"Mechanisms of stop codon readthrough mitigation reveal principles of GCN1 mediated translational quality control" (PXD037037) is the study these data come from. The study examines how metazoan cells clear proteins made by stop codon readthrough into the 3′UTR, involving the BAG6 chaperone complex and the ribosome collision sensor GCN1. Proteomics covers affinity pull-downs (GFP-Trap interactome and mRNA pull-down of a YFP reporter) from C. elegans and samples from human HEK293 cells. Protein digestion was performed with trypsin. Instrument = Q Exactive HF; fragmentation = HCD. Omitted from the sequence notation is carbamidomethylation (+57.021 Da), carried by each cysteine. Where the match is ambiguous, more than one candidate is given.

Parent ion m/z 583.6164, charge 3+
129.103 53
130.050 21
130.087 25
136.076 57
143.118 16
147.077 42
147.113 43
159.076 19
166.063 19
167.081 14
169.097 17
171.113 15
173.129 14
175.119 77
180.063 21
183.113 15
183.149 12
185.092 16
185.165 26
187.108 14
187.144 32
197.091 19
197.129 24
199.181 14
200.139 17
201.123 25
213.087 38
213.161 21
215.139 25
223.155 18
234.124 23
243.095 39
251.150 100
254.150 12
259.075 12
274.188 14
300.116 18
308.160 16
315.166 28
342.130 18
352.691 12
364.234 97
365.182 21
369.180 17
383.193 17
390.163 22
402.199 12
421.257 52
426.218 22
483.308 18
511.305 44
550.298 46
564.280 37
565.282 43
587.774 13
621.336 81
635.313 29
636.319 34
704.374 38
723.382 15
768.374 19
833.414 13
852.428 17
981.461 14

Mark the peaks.
251.150 b2+ | 364.234 b3+ | 621.336 y5+ | 175.119 y1+ | 421.257 y3+ | 550.298 y4+ | 511.305 b4+ | 704.374 y6-CH4SO+ | 768.374 y6+ | 342.130 int. PDE | 483.308 a4+ | 223.155 a2+ | 852.428 b7+ | 723.382 b6+ | 274.188 y2+ | 981.461 b8+ | 833.414 y7-CH4SO+

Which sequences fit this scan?
1. LHLFPDEEM[+15.9949]AEFVR: 99%

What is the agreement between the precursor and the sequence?
The calculated m/z is 583.6153, so the error is +1.9 ppm.

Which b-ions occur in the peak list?
b2, b3, b4, b6, b7 and b8.

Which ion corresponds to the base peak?
At m/z 251.150: b2+, corresponding to the first 2 residues (LH), charge 1+.

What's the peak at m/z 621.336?
For m/z 621.336, the assignment is y5+: the last 5 residues (AEFVR), charge 1+.